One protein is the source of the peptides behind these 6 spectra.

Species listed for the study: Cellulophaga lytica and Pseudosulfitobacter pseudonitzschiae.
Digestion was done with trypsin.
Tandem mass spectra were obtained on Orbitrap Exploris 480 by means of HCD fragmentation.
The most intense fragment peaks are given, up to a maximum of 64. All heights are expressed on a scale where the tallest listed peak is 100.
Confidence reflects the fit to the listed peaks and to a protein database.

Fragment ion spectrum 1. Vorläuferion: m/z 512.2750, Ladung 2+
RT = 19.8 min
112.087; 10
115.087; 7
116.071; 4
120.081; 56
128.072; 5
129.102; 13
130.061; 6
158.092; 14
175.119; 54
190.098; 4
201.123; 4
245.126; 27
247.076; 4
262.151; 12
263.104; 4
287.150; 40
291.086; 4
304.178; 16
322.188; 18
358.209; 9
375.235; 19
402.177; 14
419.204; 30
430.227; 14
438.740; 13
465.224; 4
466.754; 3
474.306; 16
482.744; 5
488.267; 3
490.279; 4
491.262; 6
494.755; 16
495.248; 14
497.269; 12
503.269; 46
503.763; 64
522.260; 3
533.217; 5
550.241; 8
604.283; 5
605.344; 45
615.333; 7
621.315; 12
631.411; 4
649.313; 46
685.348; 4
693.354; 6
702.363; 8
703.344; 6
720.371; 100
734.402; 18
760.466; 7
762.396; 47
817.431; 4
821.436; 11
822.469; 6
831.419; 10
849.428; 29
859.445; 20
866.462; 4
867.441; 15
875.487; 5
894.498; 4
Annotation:
* 175.119 = y1+ +R
* 262.151 = y2+ +S
* 375.235 = y3+ +L
* 474.306 = y4+ +V
* 605.344 = y5+ +M
* 720.371 = y6+ +D
* 438.740 = y7++ +R
* 304.178 = b2+ +FR
* 419.204 = b3+ +D
* 550.241 = b4+ +M
* 649.313 = b5+ +V
* 762.396 = b6+ +L
* 849.428 = b7+ +S
* 158.092 = y1-NH3+
* 245.126 = y2-NH3+
* 358.209 = y3-NH3+
* 702.363 = y6-H2O+
* 703.344 = y6-NH3+
* 859.445 = y7-NH3+
* 430.227 = y7-NH3++
* 287.150 = b2-NH3+
* 402.177 = b3-NH3+
* 533.217 = b4-NH3+
* 831.419 = b7-H2O+
* 621.315 = a5+
* 734.402 = a6+
* 821.436 = a7+
* 503.269 = precursor-H2O++
* 503.763 = precursor-NH3++
* 201.123 = LS internal
* 247.076 = DM internal
* 112.087 = R-NH3 immonium
* 120.081 = F immonium
Proposed peptide: FRDMVLSR (prob. 99%)

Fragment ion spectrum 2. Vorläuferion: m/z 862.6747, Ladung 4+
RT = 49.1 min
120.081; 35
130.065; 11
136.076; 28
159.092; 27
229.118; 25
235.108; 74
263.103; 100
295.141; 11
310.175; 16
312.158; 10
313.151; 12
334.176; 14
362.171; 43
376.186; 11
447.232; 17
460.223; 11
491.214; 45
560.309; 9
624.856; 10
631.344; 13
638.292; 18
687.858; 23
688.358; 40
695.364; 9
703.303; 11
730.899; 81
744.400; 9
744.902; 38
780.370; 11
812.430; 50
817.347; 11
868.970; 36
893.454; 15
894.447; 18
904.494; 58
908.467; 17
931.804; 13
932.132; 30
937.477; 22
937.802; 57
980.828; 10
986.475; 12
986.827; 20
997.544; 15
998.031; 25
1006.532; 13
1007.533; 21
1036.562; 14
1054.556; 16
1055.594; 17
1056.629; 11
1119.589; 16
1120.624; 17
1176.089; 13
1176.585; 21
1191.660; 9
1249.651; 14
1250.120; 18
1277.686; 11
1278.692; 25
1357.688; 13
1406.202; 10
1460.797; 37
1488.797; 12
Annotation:
* 310.175 = y2+ +YK
* 447.232 = y3+ +H
* 560.309 = y4+ +L
* 631.344 = y5+ +A
* 908.467 = y7+ +NY
* 1036.562 = y8+ +K
* 624.856 = y10++ +VL
* 1460.797 = y12+ +PD
* 730.899 = y12++
* 812.430 = y13++ +Y
* 868.970 = y14++ +L
* 904.494 = y15++ +A
* 997.544 = y16++ +W
* 1054.556 = y17++ +N
* 1176.089 = y19++ +NE
* 1249.651 = y20++ +F
* 937.477 = y23+++ +PSQ
* 986.475 = y24+++ +F
* 263.103 = b2+ +DF
* 362.171 = b3+ +V
* 491.214 = b4+ +E
* 638.292 = b5+ +F
* 235.108 = a2+
* 334.176 = a3+
* 229.118 = VE internal
* 295.141 = PSQ-H2O internal
* 312.158 = PDV internal
* 313.151 = PSQ internal
* 376.186 = FVE internal
* 460.223 = FPSQ internal
* 703.303 = PSQFNE internal
* 120.081 = F immonium
* 136.076 = Y immonium
* 159.092 = W immonium
* 1176.585 = y19++ iso1
Proposed peptide: DFVEFPSQFNENWALYPDVLKNYALHYK (prob. 99%)

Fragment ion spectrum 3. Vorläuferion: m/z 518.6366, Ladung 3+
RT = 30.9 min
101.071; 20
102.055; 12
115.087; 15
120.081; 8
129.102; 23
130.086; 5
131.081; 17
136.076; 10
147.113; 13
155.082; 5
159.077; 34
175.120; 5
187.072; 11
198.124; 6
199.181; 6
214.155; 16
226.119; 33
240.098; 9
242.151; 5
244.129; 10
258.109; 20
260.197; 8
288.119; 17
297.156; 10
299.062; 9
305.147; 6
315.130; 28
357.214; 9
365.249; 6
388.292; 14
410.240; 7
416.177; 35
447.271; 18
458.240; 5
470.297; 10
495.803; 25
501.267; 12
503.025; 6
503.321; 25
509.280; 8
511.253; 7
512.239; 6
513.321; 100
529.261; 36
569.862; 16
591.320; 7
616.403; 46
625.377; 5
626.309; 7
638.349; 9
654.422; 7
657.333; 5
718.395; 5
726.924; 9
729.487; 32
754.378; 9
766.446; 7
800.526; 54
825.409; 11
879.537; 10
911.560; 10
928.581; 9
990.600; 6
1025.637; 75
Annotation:
* 147.113 = y1+ +K
* 260.197 = y2+ +I
* 388.292 = y3+ +K
* 503.321 = y4+ +D
* 616.403 = y5+ +I
* 729.487 = y6+ +L
* 365.249 = y6++
* 800.526 = y7+ +A
* 928.581 = y8+ +Q
* 1025.637 = y9+ +P
* 513.321 = y9++
* 569.862 = y10++ +I
* 726.924 = y13++ +GEQ
* 159.077 = b2+ +TG
* 288.119 = b3+ +E
* 416.177 = b4+ +Q
* 529.261 = b5+ +I
* 626.309 = b6+ +P
* 754.378 = b7+ +Q
* 825.409 = b8+ +A
* 129.102 = y1-H2O+
* 130.086 = y1-NH3+
* 911.560 = y8-NH3+
* 625.377 = y11-NH3++
* 511.253 = b5-H2O+
* 512.239 = b5-NH3+
* 131.081 = a2+
* 501.267 = a5+
* 187.072 = GE internal
* 198.124 = PQ-CO internal
* 214.155 = QI-CO internal
* 226.119 = PQ internal
* 240.098 = EQ-H2O internal
* 242.151 = QI internal
* 244.129 = DK internal
* 258.109 = EQ internal
* 297.156 = PQA internal
* 315.130 = GEQ internal
* 357.214 = IDK internal
* 410.240 = IPQA internal
* 470.297 = LIDK internal
* 638.349 = PQALID internal
* 101.071 = Q immonium
* 102.055 = E immonium
Proposed peptide: TGEQIPQALIDKIK (prob. 99%)

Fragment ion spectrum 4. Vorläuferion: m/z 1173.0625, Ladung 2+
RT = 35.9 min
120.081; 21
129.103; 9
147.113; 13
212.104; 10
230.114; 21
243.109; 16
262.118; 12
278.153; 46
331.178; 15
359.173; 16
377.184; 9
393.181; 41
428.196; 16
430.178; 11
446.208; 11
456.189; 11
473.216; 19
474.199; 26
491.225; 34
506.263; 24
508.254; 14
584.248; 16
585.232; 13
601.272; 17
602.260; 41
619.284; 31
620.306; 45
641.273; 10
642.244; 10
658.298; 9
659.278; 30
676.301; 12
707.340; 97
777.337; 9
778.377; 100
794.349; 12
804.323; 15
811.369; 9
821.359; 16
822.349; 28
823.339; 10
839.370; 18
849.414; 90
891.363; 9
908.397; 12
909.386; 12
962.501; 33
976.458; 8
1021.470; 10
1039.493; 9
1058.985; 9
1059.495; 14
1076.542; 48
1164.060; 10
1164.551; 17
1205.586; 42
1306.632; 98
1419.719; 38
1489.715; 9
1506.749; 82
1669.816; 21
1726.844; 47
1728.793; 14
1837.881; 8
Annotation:
* 147.113 = y1+ +K
* 278.153 = y2+ +M
* 393.181 = y3+ +D
* 506.263 = y4+ +L
* 620.306 = y5+ +N
* 707.340 = y6+ +S
* 778.377 = y7+ +A
* 849.414 = y8+ +A
* 962.501 = y9+ +L
* 1076.542 = y10+ +N
* 1205.586 = y11+ +E
* 1306.632 = y12+ +T
* 1419.719 = y13+ +L
* 1506.749 = y14+ +S
* 1669.816 = y15+ +Y
* 1726.844 = y16+ +G
* 230.114 = b3+ +AGT
* 377.184 = b4+ +F
* 491.225 = b5+ +N
* 619.284 = b6+ +Q
* 676.301 = b7+ +G
* 839.370 = b8+ +Y
* 1039.493 = b10+ +SL
* 129.103 = y1-H2O+
* 1489.715 = y14-NH3+
* 1837.881 = y17-NH3+
* 976.458 = y18-NH3++
* 212.104 = b3-H2O+
* 359.173 = b4-H2O+
* 473.216 = b5-H2O+
* 474.199 = b5-NH3+
* 601.272 = b6-H2O+
* 602.260 = b6-NH3+
* 658.298 = b7-H2O+
* 659.278 = b7-NH3+
* 821.359 = b8-H2O+
* 822.349 = b8-NH3+
* 908.397 = b9-H2O+
* 1021.470 = b10-H2O+
* 811.369 = a8+
* 1164.060 = precursor-H2O++
* 1164.551 = precursor-NH3++
* 243.109 = NQ internal
* 262.118 = FN internal
* 120.081 = F immonium
Proposed peptide: AGTFNQGYSLTENLAASNLDMK (prob. 99%)

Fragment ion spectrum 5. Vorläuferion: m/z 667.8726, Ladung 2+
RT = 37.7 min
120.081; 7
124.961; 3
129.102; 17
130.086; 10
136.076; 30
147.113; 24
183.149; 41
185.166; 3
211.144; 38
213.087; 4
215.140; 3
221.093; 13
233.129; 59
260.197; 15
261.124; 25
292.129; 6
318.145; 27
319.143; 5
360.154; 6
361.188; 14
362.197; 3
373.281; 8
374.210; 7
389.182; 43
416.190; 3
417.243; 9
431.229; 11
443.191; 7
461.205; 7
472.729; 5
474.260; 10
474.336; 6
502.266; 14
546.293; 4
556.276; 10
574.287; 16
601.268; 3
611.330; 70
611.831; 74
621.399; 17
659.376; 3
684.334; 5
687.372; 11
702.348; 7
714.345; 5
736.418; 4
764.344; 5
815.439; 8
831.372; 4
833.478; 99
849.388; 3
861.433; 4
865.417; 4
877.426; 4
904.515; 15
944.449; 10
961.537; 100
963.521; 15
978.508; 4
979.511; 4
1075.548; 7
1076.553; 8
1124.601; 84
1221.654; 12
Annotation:
* 147.113 = y1+ +K
* 260.197 = y2+ +I
* 373.281 = y3+ +L
* 621.399 = y5+ +FT
* 736.418 = y6+ +D
* 833.478 = y7+ +P
* 417.243 = y7++
* 904.515 = y8+ +A
* 961.537 = y9+ +G
* 1124.601 = y10+ +Y
* 1221.654 = y11+ +P
* 611.330 = y11++
* 211.144 = b2+ +LP
* 374.210 = b3+ +Y
* 431.229 = b4+ +G
* 502.266 = b5+ +A
* 714.345 = b7+ +PD
* 1075.548 = b10+ +FTL
* 129.102 = y1-H2O+
* 130.086 = y1-NH3+
* 944.449 = b9-H2O+
* 183.149 = a2+
* 213.087 = PD internal
* 215.140 = TL internal
* 221.093 = YG internal
* 233.129 = PY-CO internal
* 261.124 = PY internal
* 292.129 = YGA internal
* 318.145 = PYG internal
* 360.154 = PDF internal
* 389.182 = PYGA internal
* 461.205 = PDFT internal
* 574.287 = PDFTL internal
* 687.372 = PDFTLI internal
* 120.081 = F immonium
* 136.076 = Y immonium
* 611.831 = y11++ iso1
* 1076.553 = b10+ iso1
Proposed peptide: LPYGAPDFTLIK (prob. 99%)

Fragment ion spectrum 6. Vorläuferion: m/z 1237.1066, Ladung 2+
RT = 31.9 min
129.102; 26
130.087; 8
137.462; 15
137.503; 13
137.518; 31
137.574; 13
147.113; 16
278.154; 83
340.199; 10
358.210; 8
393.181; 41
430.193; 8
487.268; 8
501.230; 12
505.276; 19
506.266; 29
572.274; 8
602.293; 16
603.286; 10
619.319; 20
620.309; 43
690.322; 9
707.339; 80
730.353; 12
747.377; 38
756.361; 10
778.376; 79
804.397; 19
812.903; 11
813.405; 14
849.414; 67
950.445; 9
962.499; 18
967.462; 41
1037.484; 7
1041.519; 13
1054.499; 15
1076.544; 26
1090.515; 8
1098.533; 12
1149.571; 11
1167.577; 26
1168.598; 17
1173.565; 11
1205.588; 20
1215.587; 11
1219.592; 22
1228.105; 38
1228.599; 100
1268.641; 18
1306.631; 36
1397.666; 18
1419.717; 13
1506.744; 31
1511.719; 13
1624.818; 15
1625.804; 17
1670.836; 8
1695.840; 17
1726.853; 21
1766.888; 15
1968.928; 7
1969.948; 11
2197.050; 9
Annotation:
* 147.113 = y1+ +K
* 278.154 = y2+ +M
* 393.181 = y3+ +D
* 506.266 = y4+ +L
* 620.309 = y5+ +N
* 707.339 = y6+ +S
* 778.376 = y7+ +A
* 849.414 = y8+ +A
* 962.499 = y9+ +L
* 1076.544 = y10+ +N
* 1205.588 = y11+ +E
* 603.286 = y11++
* 1306.631 = y12+ +T
* 1419.717 = y13+ +L
* 1506.744 = y14+ +S
* 1726.853 = y16+ +GY
* 1968.928 = y18+ +NQ
* 358.210 = b4+
* 505.276 = b5+ +F
* 619.319 = b6+ +N
* 747.377 = b7+ +Q
* 804.397 = b8+ +G
* 967.462 = b9+ +Y
* 1054.499 = b10+ +S
* 1167.577 = b11+ +L
* 1268.641 = b12+ +T
* 1397.666 = b13+ +E
* 1511.719 = b14+ +N
* 756.361 = b14++
* 1624.818 = b15+ +L
* 812.903 = b15++
* 1695.840 = b16+ +A
* 1766.888 = b17+ +A
* 1098.533 = b21++
* 129.102 = y1-H2O+
* 130.087 = y1-NH3+
* 690.322 = y6-NH3+
* 340.199 = b4-H2O+
* 487.268 = b5-H2O+
* 602.293 = b6-NH3+
* 730.353 = b7-NH3+
* 950.445 = b9-NH3+
* 1037.484 = b10-NH3+
* 1149.571 = b11-H2O+
* 1228.105 = precursor-H2O++
* 1228.599 = precursor-NH3++
* 430.193 = SNLD internal
* 813.405 = b15++ iso1
Proposed peptide: KAGTFNQGYSLTENLAASNLDMK (prob. 99%)

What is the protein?
Dipeptidyl carboxypeptidase (Celly_2846, F0RBL3, Cellulophaga lytica).

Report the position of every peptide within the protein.
LPYGAPDFTLIK (45-56), DFVEFPSQFNENWALYPDVLKNYALHYK (522-549), TGEQIPQALIDKIK (550-563), KAGTFNQGYSLTENLAASNLDMK (564-586), AGTFNQGYSLTENLAASNLDMK (565-586), FRDMVLSR (670-677).

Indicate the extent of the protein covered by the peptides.
Of the 707 residues in the protein, the peptides cover 85, or 12%.